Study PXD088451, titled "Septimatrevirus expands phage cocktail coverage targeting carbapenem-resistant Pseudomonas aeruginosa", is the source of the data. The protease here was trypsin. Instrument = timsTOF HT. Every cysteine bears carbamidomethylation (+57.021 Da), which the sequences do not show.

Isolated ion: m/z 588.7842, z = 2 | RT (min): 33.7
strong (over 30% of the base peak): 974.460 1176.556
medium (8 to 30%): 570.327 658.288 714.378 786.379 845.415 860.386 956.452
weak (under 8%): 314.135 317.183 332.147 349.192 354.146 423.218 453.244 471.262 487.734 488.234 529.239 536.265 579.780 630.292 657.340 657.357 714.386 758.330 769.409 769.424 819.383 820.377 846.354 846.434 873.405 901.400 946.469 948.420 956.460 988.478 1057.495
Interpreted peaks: 332.147 y3 +EPS | 860.386 y9 | 988.478 y10 +K | 317.183 b3 +TSK | 471.262 b5 +PG | 570.327 b6 +V | 657.357 b7 +S | 714.378 b8 +G | 845.415 b9 +M | 423.218 b9 2+ | 974.460 b10 +E | 487.734 b10 2+ | 536.265 b11 2+ +P | 314.135 y3-H2O | 1057.495 y11-H2O | 453.244 b5-H2O | 956.452 b10-H2O | 946.469 a10 | 579.780 prec-H2O 2+ | 1176.556 prec | 488.234 b10 2+ iso1
Peptide matches:
  TSKPGVSGMEPS [99%]
PTMs: none
Calculated mass: 1175.5492 Da
Precursor mass error: +3.9 ppm
Intensity explained: 76%
Protein match: Uncharacterized protein (A0A6M4B9T0)
Peptide ends: one end was not made by the enzyme
Order taken from the database: T1-S2, P4-G5